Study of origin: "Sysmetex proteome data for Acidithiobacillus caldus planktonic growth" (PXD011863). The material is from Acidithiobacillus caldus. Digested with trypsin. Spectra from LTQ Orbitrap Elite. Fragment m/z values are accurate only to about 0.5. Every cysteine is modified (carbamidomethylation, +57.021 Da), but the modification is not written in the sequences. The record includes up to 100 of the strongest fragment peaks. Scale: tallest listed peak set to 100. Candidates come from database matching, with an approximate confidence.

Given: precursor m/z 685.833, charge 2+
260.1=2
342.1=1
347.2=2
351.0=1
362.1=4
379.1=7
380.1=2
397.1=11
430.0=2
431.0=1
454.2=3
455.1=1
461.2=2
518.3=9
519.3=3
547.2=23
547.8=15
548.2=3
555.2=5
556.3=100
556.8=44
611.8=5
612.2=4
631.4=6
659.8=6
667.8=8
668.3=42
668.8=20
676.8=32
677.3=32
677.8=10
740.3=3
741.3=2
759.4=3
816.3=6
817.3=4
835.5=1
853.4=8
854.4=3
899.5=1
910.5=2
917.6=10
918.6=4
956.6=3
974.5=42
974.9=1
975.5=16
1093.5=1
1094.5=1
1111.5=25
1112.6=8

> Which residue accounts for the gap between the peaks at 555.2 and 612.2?
The distance between the peaks is 57.0, which fits the residue mass of glycine (G), 57.0.

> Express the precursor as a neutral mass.
The value is 1369.651 Da, the product of (m/z − 1.00728) and 2.

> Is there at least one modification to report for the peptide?
No.

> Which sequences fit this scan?
MQHGTGQLGNTAR (confident)

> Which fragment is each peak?
347.2 is y3; 461.2 is y4; 518.3 is y5; 631.4 is y6; 759.4 is y7; 816.3 is y8; 917.6 is y9; 974.5 is y10; 1111.5 is y11; 556.3 is y11++; 260.1 is b2; 397.1 is b3; 454.2 is b4; 555.2 is b5; 612.2 is b6; 740.3 is b7; 853.4 is b8; 910.5 is b9; 956.6 is y10-H2O; 547.2 is y11-H2O++; 379.1 is b3-H2O; 676.8 is prec-H2O++; 455.1 is b4 iso1; 519.3 is y5 iso1; 817.3 is y8 iso1; 854.4 is b8 iso1; 918.6 is y9 iso1; 1112.6 is y11 iso1